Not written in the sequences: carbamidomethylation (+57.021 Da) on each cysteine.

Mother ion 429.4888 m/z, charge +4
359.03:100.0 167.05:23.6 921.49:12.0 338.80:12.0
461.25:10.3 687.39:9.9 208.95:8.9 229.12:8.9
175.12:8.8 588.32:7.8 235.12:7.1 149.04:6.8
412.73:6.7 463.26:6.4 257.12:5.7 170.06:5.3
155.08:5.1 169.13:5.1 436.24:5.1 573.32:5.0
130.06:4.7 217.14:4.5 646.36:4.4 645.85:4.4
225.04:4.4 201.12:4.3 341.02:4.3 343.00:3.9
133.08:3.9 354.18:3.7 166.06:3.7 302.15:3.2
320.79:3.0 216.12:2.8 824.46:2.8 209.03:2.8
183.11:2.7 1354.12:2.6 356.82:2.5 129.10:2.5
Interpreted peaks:
y7+: 921.49
y7++: 461.25
y5+: 687.39
b2+: 229.12
y1+: 175.12
y4+: 588.32
y6++: 412.73
y12+++: 463.26
int GAQ: 257.12
y9-NH3++: 573.32
y11++ iso1: 646.36
y11++: 645.85
a2+: 201.12
int PGAQ: 354.18
y6+: 824.46
Rank 1: LDVPGAQLPHVHYLR (confidence 0.99)
Theoretical neutral mass: 1713.9315 Da
Share of listed intensity explained: 30%
Backbone bonds with an ion: 8 of 14
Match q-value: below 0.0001
Protein match: Ferredoxin--NAD(+) reductase (NITMOv2_1384, A0A0K2GA10)
Protein's organism: Nitrospira moscoviensis
Observed mass: 1713.926 Da
Residues whose order the peaks leave open: L1-D2, G5-L8, H12-L14

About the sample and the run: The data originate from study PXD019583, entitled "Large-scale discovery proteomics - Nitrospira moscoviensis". Species: Nitrospira moscoviensis. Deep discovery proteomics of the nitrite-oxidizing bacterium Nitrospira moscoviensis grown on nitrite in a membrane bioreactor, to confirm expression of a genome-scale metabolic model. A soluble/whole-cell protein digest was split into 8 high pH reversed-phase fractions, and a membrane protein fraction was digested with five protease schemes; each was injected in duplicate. Enzymatic digestion was performed using trypsin. The mass spectrometer used for acquisition was Q Exactive.